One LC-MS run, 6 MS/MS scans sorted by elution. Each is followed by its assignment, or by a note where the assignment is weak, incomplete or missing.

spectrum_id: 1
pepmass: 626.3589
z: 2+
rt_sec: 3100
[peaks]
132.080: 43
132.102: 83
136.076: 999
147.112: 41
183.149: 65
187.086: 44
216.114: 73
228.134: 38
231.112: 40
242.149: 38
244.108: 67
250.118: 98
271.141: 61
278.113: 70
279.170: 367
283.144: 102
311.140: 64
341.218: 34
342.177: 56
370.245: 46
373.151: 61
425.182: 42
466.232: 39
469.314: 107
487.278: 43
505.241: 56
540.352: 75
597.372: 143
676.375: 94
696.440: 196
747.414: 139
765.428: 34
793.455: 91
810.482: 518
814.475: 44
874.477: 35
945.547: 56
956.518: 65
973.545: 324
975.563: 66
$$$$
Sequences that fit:
1. KQLVAGVNYFL (99%)
Elemental formula: C60H94N14O15
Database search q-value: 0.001
Specificity: one end was not made by the enzyme
Labelled peaks:
132.102  y1
136.076  Y immonium
228.134  internal VAG
242.149  internal QL
250.118  internal NY-CO
271.141  internal GVN
278.113  internal NY
279.170  y2
283.144  internal YF-CO
311.140  internal YF
341.218  internal QLV
342.177  internal AGVN
370.245  b3
425.182  internal NYF
469.314  b4
487.278  b9²⁺
540.352  b5
597.372  b6
696.440  b7
793.455  b8-NH3
810.482  b8
945.547  a9
956.518  b9-NH3
973.545  b9

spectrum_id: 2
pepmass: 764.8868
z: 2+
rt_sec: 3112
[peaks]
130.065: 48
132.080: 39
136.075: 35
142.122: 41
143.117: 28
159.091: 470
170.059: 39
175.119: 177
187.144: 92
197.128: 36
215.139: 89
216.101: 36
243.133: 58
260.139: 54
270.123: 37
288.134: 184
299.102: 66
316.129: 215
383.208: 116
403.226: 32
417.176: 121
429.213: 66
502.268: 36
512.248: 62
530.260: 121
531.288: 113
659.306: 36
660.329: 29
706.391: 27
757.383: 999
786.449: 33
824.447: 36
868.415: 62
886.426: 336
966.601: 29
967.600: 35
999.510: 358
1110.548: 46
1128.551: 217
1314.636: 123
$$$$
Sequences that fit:
1. ITWELEPEGALDR (99%)
Elemental formula: C68H105N17O23
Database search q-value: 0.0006
Specificity: one end was not made by the enzyme
Labelled peaks:
159.091  W immonium
175.119  y1
187.144  a2
197.128  b2-H2O
215.139  b2
243.133  internal EL
260.139  internal TW-CO
270.123  internal TW-H2O
288.134  internal TW
316.129  internal WE
383.208  b3-H2O
403.226  y3
417.176  internal TWE
429.213  internal WEL
502.268  a4
512.248  b4-H2O
530.260  b4
531.288  y5
660.329  y6
757.383  y7
868.415  y8-H2O
886.426  y8
999.510  y9
1110.548  y10-H2O
1128.551  y10
1314.636  y11

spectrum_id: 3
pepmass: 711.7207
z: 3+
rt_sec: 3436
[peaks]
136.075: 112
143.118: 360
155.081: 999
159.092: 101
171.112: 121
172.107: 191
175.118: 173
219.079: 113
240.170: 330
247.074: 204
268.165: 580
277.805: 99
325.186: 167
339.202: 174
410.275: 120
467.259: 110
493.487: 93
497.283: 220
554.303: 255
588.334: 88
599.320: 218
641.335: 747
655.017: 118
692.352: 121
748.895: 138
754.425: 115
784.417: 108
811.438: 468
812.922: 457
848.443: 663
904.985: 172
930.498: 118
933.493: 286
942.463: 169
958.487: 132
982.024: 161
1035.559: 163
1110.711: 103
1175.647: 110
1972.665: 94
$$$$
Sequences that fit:
1. GLPGIAGALGEPGPLGISGPPGAR with a sodium ion in place of a proton (+21.982 Da); the site is not settled (90%)
Labelled peaks:
143.118  a2
155.081  internal PG
171.112  b2
175.118  y1
240.170  a3
268.165  b3
325.186  b4
339.202  internal PGIA
467.259  internal PGIAGA
497.283  y5
554.303  y6
588.334  y13²⁺
641.335  y7
655.017  y22³⁺
692.352  y15²⁺
748.895  y16²⁺
754.425  y8
784.417  y17²⁺
811.438  y9
812.922  y18²⁺
848.443  y19²⁺
904.985  y20²⁺
930.498  a11
933.493  y21²⁺
958.487  b11
982.024  y22²⁺
1175.647  y13

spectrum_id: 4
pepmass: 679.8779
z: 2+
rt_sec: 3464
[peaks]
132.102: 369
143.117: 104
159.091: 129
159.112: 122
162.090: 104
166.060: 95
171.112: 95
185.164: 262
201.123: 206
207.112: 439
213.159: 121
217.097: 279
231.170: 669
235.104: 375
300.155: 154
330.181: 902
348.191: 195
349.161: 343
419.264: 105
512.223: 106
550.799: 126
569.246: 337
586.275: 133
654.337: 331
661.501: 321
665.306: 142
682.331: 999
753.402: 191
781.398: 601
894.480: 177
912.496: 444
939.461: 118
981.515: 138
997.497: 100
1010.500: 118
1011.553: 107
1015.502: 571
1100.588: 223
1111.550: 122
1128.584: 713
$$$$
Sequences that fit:
1. FSLVPHNYGLVL (99%)
Elemental formula: C66H99N15O16
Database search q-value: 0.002
Specificity: one end was not made by the enzyme
Labelled peaks:
132.102  y1
143.117  internal GL-CO
171.112  internal GL
201.123  internal SL
207.112  a2
213.159  y2-H2O
217.097  b2-H2O
231.170  y2
235.104  b2
330.181  b3-H2O
348.191  b3
349.161  internal PHN
512.223  internal PHNY
569.246  internal PHNYG
682.331  internal PHNYGL
912.496  y8
997.497  b9-H2O
1011.553  y9
1015.502  b9
1100.588  a10
1111.550  b10-NH3
1128.584  b10

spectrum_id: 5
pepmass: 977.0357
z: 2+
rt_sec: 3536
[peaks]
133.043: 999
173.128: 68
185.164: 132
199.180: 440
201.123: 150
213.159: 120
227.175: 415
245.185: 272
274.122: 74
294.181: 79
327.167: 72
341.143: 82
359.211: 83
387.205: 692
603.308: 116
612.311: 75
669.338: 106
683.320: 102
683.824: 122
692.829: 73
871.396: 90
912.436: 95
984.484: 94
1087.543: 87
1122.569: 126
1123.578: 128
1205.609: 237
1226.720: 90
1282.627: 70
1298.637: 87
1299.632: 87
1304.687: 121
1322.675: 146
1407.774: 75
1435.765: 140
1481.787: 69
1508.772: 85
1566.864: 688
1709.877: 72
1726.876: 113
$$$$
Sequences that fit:
1. ILC[Carbamidomethyl]PGGEGFRPNPITVIL (90%)
Elemental formula: C89H145N23O24S
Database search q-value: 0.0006
Specificity: one end was not made by the enzyme
Labelled peaks:
133.043  C(cam) immonium
173.128  internal TV-CO
185.164  internal VI-CO
199.180  a2
201.123  internal TV
213.159  internal VI
227.175  b2
245.185  y2
274.122  internal LC[Carbamidomethyl]
341.143  internal PGGE
359.211  a3
387.205  b3
1087.543  b10
1226.720  y11
1298.637  b12
1299.632  b12 isotope
1508.772  b14
1566.864  y15
1709.877  y16-NH3
1726.876  y16

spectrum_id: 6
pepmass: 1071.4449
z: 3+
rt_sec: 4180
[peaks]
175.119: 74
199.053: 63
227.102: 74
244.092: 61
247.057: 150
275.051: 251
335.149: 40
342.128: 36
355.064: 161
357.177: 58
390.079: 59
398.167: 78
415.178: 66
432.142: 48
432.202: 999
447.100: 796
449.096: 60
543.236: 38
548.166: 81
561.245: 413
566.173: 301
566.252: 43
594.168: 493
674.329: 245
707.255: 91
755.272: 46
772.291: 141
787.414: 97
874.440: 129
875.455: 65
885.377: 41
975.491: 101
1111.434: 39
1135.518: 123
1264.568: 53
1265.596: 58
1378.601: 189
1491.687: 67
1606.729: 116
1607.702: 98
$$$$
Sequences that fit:
1. C[Pyro-carbamidomethyl]MDGFLQDPEGNC[Carbamidomethyl]VDINEC[Carbamidomethyl]TSLLEPC[Carbamidomethyl]R (75%)
Labelled peaks:
175.119  y1
227.102  internal PE
244.092  internal QD
247.057  a2
275.051  b2
335.149  y2
342.128  internal DPE
357.177  internal LQD
390.079  b3
398.167  internal PEGN
415.178  y3-NH3
432.202  y3
447.100  b4
543.236  y4-H2O
561.245  y4
566.173  a5
594.168  b5
674.329  y5
707.255  b6
787.414  y6
874.440  y7
975.491  y8
1135.518  y9
1264.568  y10
1378.601  y11
1491.687  y12
1606.729  y13

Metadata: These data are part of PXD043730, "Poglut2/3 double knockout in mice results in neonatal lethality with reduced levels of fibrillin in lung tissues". Biological source: Mus musculus. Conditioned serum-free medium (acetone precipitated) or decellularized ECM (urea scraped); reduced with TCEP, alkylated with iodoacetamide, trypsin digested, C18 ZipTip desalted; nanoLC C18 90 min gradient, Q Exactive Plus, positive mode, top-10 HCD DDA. The protease here was trypsin. For these spectra the fragmentation method was HCD.